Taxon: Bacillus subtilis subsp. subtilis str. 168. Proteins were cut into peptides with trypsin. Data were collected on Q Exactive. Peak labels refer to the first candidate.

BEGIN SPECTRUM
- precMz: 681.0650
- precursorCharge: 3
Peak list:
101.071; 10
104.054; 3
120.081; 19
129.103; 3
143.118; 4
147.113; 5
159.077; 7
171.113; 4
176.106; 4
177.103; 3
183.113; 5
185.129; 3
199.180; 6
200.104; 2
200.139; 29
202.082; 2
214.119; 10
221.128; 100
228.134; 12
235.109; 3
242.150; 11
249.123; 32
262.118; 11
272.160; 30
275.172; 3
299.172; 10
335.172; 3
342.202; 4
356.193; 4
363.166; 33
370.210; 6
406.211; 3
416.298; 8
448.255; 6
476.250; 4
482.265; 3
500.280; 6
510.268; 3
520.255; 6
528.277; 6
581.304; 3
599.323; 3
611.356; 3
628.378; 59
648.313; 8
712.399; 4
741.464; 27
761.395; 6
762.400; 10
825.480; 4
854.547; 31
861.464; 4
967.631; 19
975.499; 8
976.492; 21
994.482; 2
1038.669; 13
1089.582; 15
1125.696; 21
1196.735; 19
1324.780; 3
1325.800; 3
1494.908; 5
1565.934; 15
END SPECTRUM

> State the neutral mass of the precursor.
The neutral mass is 2040.173 Da, from (m/z − 1.00728) × 3.

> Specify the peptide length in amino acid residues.
Peptide length = 19 residues.

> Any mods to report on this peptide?
No, none.

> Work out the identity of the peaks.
[(147.113, "y1 +K"), (416.298, "y3 +RL"), (628.378, "y5 +PD"), (741.464, "y6 +I"), (854.547, "y7 +I"), (967.631, "y8 +I"), (1038.669, "y9 +A"), (1125.696, "y10 +S"), (1196.735, "y11 +A"), (1324.780, "y12 +Q"), (1494.908, "y14 +GL"), (1565.934, "y15 +A"), (249.123, "b2 +TF"), (363.166, "b3 +N"), (476.250, "b4 +I"), (129.103, "y1-H2O"), (200.139, "y3-NH3++"), (611.356, "y5-NH3"), (221.128, "a2"), (335.172, "a3"), (448.255, "a4"), (143.118, "GL-CO internal"), (159.077, "AS internal"), (171.113, "GL internal"), (185.129, "IA internal"), (200.104, "QA internal"), (228.134, "NI internal"), (242.150, "LQ internal"), (262.118, "FN internal"), (272.160, "SAI internal"), (299.172, "NIA internal"), (356.193, "NIAG internal"), (370.210, "AGLQ internal"), (101.071, "imm Q"), (120.081, "imm F")]

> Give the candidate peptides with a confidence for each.
TFNIAGLQASAIIIPDRLK
Posterior probability: 99%

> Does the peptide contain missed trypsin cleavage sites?
No cut occurred after R17, so the count is 1.